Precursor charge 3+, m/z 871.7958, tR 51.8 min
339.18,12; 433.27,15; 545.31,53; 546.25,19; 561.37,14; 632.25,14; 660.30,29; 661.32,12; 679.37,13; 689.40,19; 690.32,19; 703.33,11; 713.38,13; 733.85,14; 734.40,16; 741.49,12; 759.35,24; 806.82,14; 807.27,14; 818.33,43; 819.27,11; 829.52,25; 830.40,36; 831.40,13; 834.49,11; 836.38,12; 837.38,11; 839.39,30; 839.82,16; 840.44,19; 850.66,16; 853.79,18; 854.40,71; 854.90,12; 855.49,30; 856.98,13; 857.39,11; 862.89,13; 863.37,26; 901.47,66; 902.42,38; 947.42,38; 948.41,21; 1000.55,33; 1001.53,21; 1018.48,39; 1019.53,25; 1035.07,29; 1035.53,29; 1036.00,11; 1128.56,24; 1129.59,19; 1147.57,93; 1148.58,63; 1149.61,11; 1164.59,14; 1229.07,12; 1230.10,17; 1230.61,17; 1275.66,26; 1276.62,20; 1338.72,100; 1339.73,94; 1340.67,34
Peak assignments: y5 545.31, y6 +D 660.30, y7 +V 759.35, y8 +A 830.40, y9 +A 901.47, y10 +V 1000.55, y11 +Q 1128.56, y13 +PL 1338.72, b8 1275.66, b11²⁺ +PLQ 807.27, b12²⁺ +V 856.98, b16²⁺ 1035.53, b10-H2O²⁺ 734.40, y5 13C 546.25, y6 13C 661.32, y8 13C 831.40, y9 13C 902.42, y10 13C 1001.53, y11 13C 1129.59, b8 13C 1276.62, y13 13C 1339.73
Rank 1: QQQEEAEK[TMTpro]PLQVAAVDSSVPR (very likely)
PTMs: a TMTpro tag on K8 | Molecular formula: C105[13C]7H186N30[15N]2O39 | Monoisotopic mass: 2612.3730 Da | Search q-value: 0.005 | From protein: Myeloid differentiation primary response protein MyD88 (MYD88, Q99836) | Residues: 120-140 | Protein's organism: Homo sapiens | Observed mass: 2612.366 Da | Residues whose order the peaks leave open: Q1-K8, P9-L10, S17-R21

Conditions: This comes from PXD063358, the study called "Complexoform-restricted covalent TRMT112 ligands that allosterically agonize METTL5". Taxonomy: Homo sapiens. Experimental condition: strain: Ramos; material: cells; extract: streptavidin enrichment of probe-labelled proteins (protein-directed ABPP); method: TMT multiplex, MS3, Orbitrap; multiplexed conditions: DMSO or competitors FWG-1A, FWG-1B, FWG-2A, FWG-2B (50 µM, 3 h) followed by alkyne probes FWG-3A, FWG-3B, FWG-4A, FWG-4B (10 µM, 1 h); fraction: 04. Enzyme used for proteolysis: trypsin. Fragmented using CID. MS2 resolution: low (0.5 m/z tolerance).